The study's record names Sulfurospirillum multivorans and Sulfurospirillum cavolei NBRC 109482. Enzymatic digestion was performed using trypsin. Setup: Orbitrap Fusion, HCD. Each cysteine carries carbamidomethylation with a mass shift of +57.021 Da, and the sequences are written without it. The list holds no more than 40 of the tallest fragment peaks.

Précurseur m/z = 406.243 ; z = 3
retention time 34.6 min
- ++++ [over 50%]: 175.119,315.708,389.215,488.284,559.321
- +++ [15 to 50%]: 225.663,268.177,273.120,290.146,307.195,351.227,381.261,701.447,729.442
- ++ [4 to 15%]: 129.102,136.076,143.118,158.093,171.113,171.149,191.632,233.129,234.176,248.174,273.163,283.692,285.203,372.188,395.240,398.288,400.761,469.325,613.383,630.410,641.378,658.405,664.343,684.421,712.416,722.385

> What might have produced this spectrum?
KRLPYAVVDR
Match confidence: near certain
Runners-up: none found

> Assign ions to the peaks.
y(1) +R (175.119), y(2) +D (290.146), y(3) +V (389.215), y(4) +V (488.284), y(5) +A (559.321), y(6) +Y (722.385), b(2) +KR (285.203), b(3) +L (398.288), b(4)(2+) +P (248.174), b(5) +Y (658.405), b(6) +A (729.442), y(1)-NH3 (158.093), y(2)-NH3 (273.120), y(3)-NH3 (372.188), b(2)-NH3 (268.177), b(3)-NH3 (381.261), b(5)-NH3 (641.378), b(6)-NH3 (712.416), a(5) (630.410), a(6) (701.447), internal-AV-CO (143.118), internal-AV (171.113), immonium Y (136.076)

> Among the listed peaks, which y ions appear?
y1, y2, y3, y4, y5 and y6.

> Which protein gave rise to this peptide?
Chaperone protein DnaK (dnaK, A0AA86AMD5, Sulfurospirillum multivorans), residues 87 to 96.